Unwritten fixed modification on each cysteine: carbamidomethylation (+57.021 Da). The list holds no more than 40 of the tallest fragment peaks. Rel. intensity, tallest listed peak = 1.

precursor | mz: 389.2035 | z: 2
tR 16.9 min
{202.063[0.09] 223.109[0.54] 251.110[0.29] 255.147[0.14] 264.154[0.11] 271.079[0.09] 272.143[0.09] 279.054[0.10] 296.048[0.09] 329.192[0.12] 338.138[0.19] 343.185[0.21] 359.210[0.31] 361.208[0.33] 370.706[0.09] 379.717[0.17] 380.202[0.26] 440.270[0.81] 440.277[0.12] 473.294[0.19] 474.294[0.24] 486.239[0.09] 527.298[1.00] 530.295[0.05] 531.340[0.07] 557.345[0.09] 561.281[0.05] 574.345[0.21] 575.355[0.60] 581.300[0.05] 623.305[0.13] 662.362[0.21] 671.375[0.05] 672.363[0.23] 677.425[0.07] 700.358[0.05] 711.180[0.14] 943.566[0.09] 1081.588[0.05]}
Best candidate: SYSPAPR
Probability: 0.50
Fragment assignments: 440.27: y4 | 527.30: y5 | 264.15: y5++ | 338.14: b3 | 255.15: y2-NH3 | 223.11: a2

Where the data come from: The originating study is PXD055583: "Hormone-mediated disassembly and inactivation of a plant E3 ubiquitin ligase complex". In terms of species, the sample is from Arabidopsis thaliana. Protein cleavage by trypsin. Mass spectrometer: TripleTOF 5600.